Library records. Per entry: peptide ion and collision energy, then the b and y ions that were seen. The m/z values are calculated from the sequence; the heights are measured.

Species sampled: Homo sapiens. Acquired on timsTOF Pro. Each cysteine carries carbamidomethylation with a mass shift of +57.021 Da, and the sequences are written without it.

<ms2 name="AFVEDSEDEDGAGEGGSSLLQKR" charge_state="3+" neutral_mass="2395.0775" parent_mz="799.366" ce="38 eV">
<mzs>219.113 874.408 1089.493 809.887 1039.959 630.339 649.283 447.224 917.924 975.438 657.441 318.181 744.473 893.352 888.526 544.357 945.548 1259.670 562.251 687.852</mzs>
<intensities>100.00 81.05 73.19 71.88 68.60 66.02 66.02 62.74 60.79 59.47 44.43 41.82 38.57 37.26 35.94 32.03 30.71 25.49 16.35 5.88</intensities>
<assignment>"b2" "y17(2+)" "y21(2+)" "y16(2+)" "y20(2+)" "y13(2+)" "b6" "b4" "y18(2+)" "y19(2+)" "y5" "b3" "y6" "b8" "y8" "y4" "y9" "y13" "b5" "y14(2+)"</assignment>
</ms2>

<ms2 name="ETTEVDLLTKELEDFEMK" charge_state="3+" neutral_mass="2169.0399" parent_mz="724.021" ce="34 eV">
<mzs>805.903 635.305 691.847 855.437 554.264 919.958 1168.555 669.291 911.418 970.482 1021.006 798.334 1040.460 1382.687</mzs>
<intensities>100.00 45.58 45.14 41.16 40.70 39.82 32.30 27.00 23.89 20.80 16.81 16.37 9.74 8.40</intensities>
<assignment>"y13(2+)" "y10(2+)" "y11(2+)" "y14(2+)" "y4" "y15(2+)" "y9" "y5" "y7" "y16(2+)" "y17(2+)" "y6" "y8" "y11"</assignment>
</ms2>

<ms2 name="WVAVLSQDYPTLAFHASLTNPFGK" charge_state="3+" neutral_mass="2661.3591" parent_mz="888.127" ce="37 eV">
<mzs>456.261 1189.113 882.459 448.255 800.928 656.377 569.345 863.462</mzs>
<intensities>100.00 52.93 52.34 50.00 39.53 38.96 34.30 20.94</intensities>
<assignment>"b4" "y22(2+)" "y16(2+)" "y4" "y15(2+)" "b6" "b5" "y8"</assignment>
</ms2>

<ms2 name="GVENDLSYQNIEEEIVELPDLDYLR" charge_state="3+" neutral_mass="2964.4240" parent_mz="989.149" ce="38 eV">
<mzs>446.232 515.210 794.404 1233.575 1120.491 628.294 891.457 566.293 715.326 1004.541 1232.652 1133.584 878.389 1006.448</mzs>
<intensities>100.00 66.89 59.13 54.25 53.52 51.42 50.68 48.58 41.55 38.04 28.88 26.76 25.34 15.49</intensities>
<assignment>"y7(2+)" "b5" "y6" "b11" "b10" "b6" "y7" "y4" "b7" "y8" "y10" "y9" "b8" "b9"</assignment>
</ms2>

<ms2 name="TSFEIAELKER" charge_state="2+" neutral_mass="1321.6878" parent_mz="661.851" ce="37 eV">
<mzs>745.420 674.383 545.341 432.257 465.198 336.155 304.162 987.547 858.504 778.362 1134.615</mzs>
<intensities>100.00 73.19 49.05 35.62 29.13 27.20 26.83 25.66 18.01 3.45 3.45</intensities>
<assignment>"y6" "y5" "y4" "y3" "b4" "b3" "y2" "y8" "y7" "b7" "y9"</assignment>
</ms2>

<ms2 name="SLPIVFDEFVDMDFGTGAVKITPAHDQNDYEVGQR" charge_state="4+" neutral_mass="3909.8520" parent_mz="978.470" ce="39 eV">
<mzs>298.176 657.397 866.400 871.908 510.329 459.267 1382.635 751.373 1048.535 411.260</mzs>
<intensities>100.00 87.50 81.25 77.10 72.90 60.40 56.25 48.95 44.80 18.75</intensities>
<assignment>"b3" "b6" "y7" "y15(2+)" "b5" "y4" "y25(2+)" "y6" "b9" "b4"</assignment>
</ms2>

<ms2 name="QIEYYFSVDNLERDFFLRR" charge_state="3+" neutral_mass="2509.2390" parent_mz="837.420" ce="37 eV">
<mzs>1070.534 989.003 1259.558 683.373 1135.055 534.256 242.150 697.319 591.373</mzs>
<intensities>100.00 84.23 81.05 70.51 68.41 63.13 61.04 60.01 35.79</intensities>
<assignment>"y16(2+)" "y15(2+)" "b10" "y10(2+)" "y17(2+)" "b4" "b2" "b5" "y4"</assignment>
</ms2>

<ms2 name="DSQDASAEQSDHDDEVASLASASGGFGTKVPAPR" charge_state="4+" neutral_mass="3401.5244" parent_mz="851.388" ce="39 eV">
<mzs>666.357 622.841 701.875 758.418 440.262 667.425 543.806 801.934 446.152 1086.605 517.189 587.322 1331.707 865.325 604.221 837.452 815.790 1115.454 539.330 1173.637</mzs>
<intensities>100.00 97.71 83.35 83.35 81.05 76.51 70.46 69.68 62.89 61.38 57.57 56.84 56.84 52.29 46.22 46.22 43.19 39.40 37.11 23.49</intensities>
<assignment>"y14(2+)" "y13(2+)" "y15(2+)" "y16(2+)" "y4" "y6" "y11(2+)" "y17(2+)" "b4" "y11" "b5" "y12(2+)" "y14" "b16(2+)" "b6" "y18(2+)" "b15(2+)" "b22(2+)" "y5" "y12"</assignment>
</ms2>

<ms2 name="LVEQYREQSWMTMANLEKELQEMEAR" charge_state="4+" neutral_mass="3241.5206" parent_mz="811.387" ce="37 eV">
<mzs>896.932 780.888 1005.467 688.348 213.160 763.340 633.324 1099.008 876.424 962.452 776.367 375.199 1119.538 635.282 877.405 725.843 1046.526 506.239 1262.604 631.806 846.408 1055.492 1375.689 470.261 918.468</mzs>
<intensities>100.00 86.43 73.29 66.02 61.67 59.72 55.81 51.46 47.09 44.65 41.75 37.87 36.40 34.96 33.98 33.50 33.01 30.10 25.24 24.76 24.76 24.76 21.85 19.90 5.34</intensities>
<assignment>"y15(2+)" "y13(2+)" "y8" "y11(2+)" "b2" "y6" "b5" "y18(2+)" "y7" "y16(2+)" "b12(2+)" "y3" "b18(2+)" "y5" "b14(2+)" "b11(2+)" "b8" "y4" "y10" "y10(2+)" "y14(2+)" "y17(2+)" "y11" "b4" "b7"</assignment>
</ms2>

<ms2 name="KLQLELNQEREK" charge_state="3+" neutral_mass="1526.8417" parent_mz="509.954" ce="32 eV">
<mzs>370.245 612.372 689.358 579.809 839.499 432.257 803.401 483.329 916.485 725.456 1286.670 561.299 1045.527 626.854</mzs>
<intensities>100.00 90.77 90.77 77.29 73.93 66.41 61.33 59.67 59.67 47.07 37.82 36.96 25.22 7.56</intensities>
<assignment>"b3" "b5" "y5" "y9(2+)" "b7" "y3" "y6" "b4" "y7" "b6" "y10" "y4" "y8" "b10(2+)"</assignment>
</ms2>

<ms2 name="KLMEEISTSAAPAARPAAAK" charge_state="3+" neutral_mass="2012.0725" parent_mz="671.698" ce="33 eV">
<mzs>942.996 426.756 898.472 756.412 591.833 462.275 744.396 635.349 923.542 932.476 684.415 831.428 852.505 1081.611 755.452 994.579 1161.582 1019.508</mzs>
<intensities>100.00 79.44 69.19 61.62 58.89 55.47 53.42 48.63 47.95 45.90 44.53 41.09 36.30 35.62 34.94 18.49 17.81 13.70</intensities>
<assignment>"y19(2+)" "y9(2+)" "b18(2+)" "y16(2+)" "y13(2+)" "y10(2+)" "b6" "y14(2+)" "y10" "b8" "y7" "b7" "y9" "y12" "y8" "y11" "b11" "b9"</assignment>
</ms2>

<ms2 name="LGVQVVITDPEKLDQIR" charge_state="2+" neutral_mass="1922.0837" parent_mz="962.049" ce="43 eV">
<mzs>497.308 925.535 810.508 416.262 270.181 1327.722 998.563 531.289 1113.590 644.373 709.461</mzs>
<intensities>100.00 97.90 87.50 78.12 65.62 63.53 59.38 57.28 46.88 38.55 38.55</intensities>
<assignment>"b5" "b9" "b8" "y3" "b3" "y11" "y8" "y4" "y9" "y5" "b7"</assignment>
</ms2>